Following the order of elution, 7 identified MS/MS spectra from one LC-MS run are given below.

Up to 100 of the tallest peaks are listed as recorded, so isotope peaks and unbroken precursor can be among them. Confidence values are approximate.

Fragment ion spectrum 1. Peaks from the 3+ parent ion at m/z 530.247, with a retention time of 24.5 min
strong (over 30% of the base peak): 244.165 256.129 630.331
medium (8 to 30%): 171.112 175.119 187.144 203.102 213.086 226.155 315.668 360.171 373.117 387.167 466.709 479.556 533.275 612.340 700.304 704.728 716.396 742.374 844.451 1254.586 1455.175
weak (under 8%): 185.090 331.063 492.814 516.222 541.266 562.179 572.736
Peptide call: VAKQC[Carbamidomethyl]PDC[Carbamidomethyl]PSAMPK
Posterior probability: 0.90
Intensity explained: 59%; Bonds covered: 4 of 13; Stretches of unproven order: V1-A2, K3-C8, S10-M12, P13-K14
Assignments: 171.11 b2, 185.09 internal PS, 213.09 internal PD, 226.16 y2-H2O, 244.17 y2, 256.13 internal PSA, 315.67 y6^2, 373.12 internal C[Carbamidomethyl]PD, 387.17 y7-NH3^2, 533.28 y5, 572.74 y10-H2O^2, 630.33 y6

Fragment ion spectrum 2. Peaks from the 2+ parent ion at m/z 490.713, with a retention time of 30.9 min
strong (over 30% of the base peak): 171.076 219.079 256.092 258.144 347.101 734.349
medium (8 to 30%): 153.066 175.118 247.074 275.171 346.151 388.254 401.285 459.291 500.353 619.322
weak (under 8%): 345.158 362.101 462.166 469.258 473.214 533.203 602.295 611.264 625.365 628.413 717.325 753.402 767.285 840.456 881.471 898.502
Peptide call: DMDC[Carbamidomethyl]AIQK
Posterior probability: 0.99
Intensity explained: 60%; Bonds covered: 5 of 7; Stretches of unproven order: D1-M2, Q7-K8
Assignments: 219.08 a2, 247.07 b2, 258.14 y2-NH3, 275.17 y2, 345.16 internal C[Carbamidomethyl]AI, 347.10 internal DC[Carbamidomethyl]A, 362.10 b3, 388.25 y3, 459.29 y4, 473.21 internal C[Carbamidomethyl]AIQ, 602.30 y5-NH3, 619.32 y5, 717.33 y6-NH3, 734.35 y6
Another precursor seems to contribute: M[Oxidation]QADAPSQLEHVK (3+), giving 462.17 b4, 533.20 b5, 625.37 y5, 840.46 y7

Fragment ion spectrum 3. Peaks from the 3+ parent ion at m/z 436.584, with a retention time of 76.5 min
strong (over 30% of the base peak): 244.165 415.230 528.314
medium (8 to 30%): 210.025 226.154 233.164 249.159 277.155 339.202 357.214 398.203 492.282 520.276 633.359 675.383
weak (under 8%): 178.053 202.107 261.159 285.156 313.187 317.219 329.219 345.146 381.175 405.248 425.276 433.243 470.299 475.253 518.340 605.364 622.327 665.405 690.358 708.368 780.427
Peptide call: DKLYLFIGNPK
Posterior probability: 0.99
Intensity explained: 86%; Bonds covered: 6 of 10; Stretches of unproven order: D1-L3, G8-N9, P10-K11
Assignments: 226.15 y2-H2O, 233.16 internal LF-CO, 244.17 y2, 249.16 internal LY-CO, 261.16 internal LF, 277.16 internal LY, 285.16 internal IGN, 329.22 a3, 339.20 b3-H2O, 357.21 b3, 398.20 y4-NH3, 405.25 internal KLY, 415.23 y4, 492.28 a4, 520.28 b4, 528.31 y5, 605.36 a5, 633.36 b5, 675.38 y6, 780.43 b6

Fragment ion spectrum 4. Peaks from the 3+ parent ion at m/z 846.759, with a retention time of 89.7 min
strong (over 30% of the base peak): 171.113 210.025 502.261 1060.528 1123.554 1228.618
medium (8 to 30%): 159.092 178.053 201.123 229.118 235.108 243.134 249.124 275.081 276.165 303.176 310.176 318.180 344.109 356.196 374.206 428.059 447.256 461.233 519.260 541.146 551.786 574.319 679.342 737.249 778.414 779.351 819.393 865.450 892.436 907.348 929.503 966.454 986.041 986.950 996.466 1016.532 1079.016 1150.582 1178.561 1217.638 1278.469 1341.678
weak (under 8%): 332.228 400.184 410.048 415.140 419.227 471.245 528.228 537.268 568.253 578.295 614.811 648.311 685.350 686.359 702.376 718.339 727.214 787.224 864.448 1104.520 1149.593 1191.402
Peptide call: VAFTPGVAEGHMLPDGGSLQLGQEK
Posterior probability: 0.90
Intensity explained: 24%; Bonds covered: 9 of 24; Stretches of unproven order: V1-A2, P5-M12, P14-D15, G16-L19, G22-K25
Assignments: 171.11 b2, 318.18 b3, 419.23 b4, 461.23 y4, 574.32 y5, 614.81 y12^2, 685.35 y6-NH3, 702.38 y6, 1016.53 y10, 1060.53 y21^2, 1123.55 b23-NH3^2, 1228.62 y12, 1341.68 y13

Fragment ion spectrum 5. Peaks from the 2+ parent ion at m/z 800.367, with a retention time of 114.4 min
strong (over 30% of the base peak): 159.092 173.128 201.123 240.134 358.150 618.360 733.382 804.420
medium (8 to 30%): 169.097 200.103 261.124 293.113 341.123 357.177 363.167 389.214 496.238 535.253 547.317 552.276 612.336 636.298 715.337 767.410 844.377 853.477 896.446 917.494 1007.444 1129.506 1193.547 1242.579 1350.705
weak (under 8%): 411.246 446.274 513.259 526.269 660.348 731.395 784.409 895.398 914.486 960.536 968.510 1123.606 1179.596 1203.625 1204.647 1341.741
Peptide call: NGWISFC[Carbamidomethyl]VTWDSK
Posterior probability: 0.90
Intensity explained: 28%; Bonds covered: 5 of 12; Stretches of unproven order: N1-W3, S5-F6, C7-V8, W10-K13
Assignments: 159.09 imm. W, 341.12 b3-NH3, 358.15 b3, 535.25 y4, 636.30 y5, 895.40 y7, 1129.51 y9, 1242.58 y10

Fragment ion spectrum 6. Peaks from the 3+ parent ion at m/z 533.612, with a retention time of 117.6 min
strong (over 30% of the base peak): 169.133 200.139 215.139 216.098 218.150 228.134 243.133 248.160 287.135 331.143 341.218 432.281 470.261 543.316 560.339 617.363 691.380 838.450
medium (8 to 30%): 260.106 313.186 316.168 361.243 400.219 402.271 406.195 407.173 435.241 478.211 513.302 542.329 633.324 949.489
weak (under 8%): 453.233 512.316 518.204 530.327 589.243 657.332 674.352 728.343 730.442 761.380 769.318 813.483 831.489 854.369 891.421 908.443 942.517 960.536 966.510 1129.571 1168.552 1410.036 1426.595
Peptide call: NLLEYQFMQALTK
Posterior probability: 0.99
Intensity explained: 68%; Bonds covered: 10 of 12; Stretches of unproven order: N1-L2, T12-K13
Assignments: 200.14 a2, 215.14 internal LT, 228.13 b2, 243.13 internal LE, 248.16 y2, 260.11 internal MQ, 313.19 internal QAL, 331.14 internal MQA, 341.22 b3, 361.24 y3, 406.20 internal LEY, 407.17 internal QFM, 432.28 y4, 453.23 b4-NH3, 470.26 b4, 478.21 internal FMQA, 542.33 y5-H2O, 543.32 y5-NH3, 560.34 y5, 633.32 b5, 674.35 y6-NH3, 691.38 y6, 761.38 b6, 838.45 y7, 891.42 b7-NH3, 908.44 b7, 949.49 y8-NH3, 966.51 y8, 1129.57 y9

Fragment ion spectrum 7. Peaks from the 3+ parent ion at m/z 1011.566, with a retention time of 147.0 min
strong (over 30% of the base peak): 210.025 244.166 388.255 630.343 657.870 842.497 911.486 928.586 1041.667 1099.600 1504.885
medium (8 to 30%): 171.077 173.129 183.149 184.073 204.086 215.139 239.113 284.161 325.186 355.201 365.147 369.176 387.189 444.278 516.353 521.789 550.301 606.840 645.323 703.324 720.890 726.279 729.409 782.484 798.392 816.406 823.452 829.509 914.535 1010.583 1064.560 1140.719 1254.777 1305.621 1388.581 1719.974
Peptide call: LPGTSTSATLIGLTSGASYNVIVEALKGALK
Posterior probability: 0.90
Intensity explained: 44%; Bonds covered: 11 of 30; Stretches of unproven order: L1-T9, L10-G12, L13-T14, S15-A17, S18-Y19, E24-L26, G28-K31
Assignments: 183.15 a2, 215.14 internal TL, 365.15 internal SYN, 388.26 y4, 516.35 y5, 798.39 b9-H2O, 816.41 b9, 829.51 y8, 911.49 b10-H2O, 928.59 y9, 1041.67 y10, 1099.60 b12, 1140.72 y11, 1254.78 y12, 1504.89 y14, 1719.97 y17

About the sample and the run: Organism(s): Salmo salar. Atlantic salmon were fed a fishmeal control diet or diets with soybean meal and/or Candida utilis yeast to study distal intestine responses and plasma proteome changes. Plasma from four fish per diet (fishmeal, soybean meal, soybean meal plus 200 g/kg C. utilis, fishmeal plus 200 g/kg C. utilis) was sampled after 30 days of feeding and analysed by label-free proteomics. Proteins were digested with trypsin. Acquisition instrument: Q Exactive.